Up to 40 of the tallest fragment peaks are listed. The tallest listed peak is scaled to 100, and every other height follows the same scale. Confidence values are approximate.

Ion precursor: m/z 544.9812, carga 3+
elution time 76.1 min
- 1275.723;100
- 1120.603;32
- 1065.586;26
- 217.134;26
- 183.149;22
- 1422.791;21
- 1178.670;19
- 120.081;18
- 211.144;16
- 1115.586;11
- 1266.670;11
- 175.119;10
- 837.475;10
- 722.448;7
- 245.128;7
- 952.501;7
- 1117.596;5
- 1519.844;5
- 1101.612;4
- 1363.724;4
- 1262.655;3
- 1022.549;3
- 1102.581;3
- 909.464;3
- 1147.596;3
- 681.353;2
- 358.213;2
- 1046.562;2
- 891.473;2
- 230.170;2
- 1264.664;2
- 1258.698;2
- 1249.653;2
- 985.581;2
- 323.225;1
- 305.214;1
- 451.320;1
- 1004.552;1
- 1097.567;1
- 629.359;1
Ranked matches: {"LPFPIIDDK(+304.21)DR": "firm"}
Error: +0.6 ppm
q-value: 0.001
Order not fixed by the main ion series: K9-D10
Explained peaks: F immonium at 120.081, y1 at 175.119, a2 at 183.149, b2 at 211.144, internal-PF-CO at 217.134, internal-PF at 245.128, whole tag at 305.214, b3 at 358.213, y8-H2O++ at 629.359, y3 at 722.448, y4 at 837.475, y5 at 952.501, y6 at 1065.586, y7 at 1178.670, y8-NH3 at 1258.698, y8 at 1275.723, y9 at 1422.791, y10 at 1519.844

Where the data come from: Sample origin: Rattus norvegicus. The sample: material: hippocampus; time: young adult (8 weeks old at start); tmt mix: ethanol gavage and water gavage rats; fraction: 3. Cleaved with trypsin. Measured on Q Exactive HF.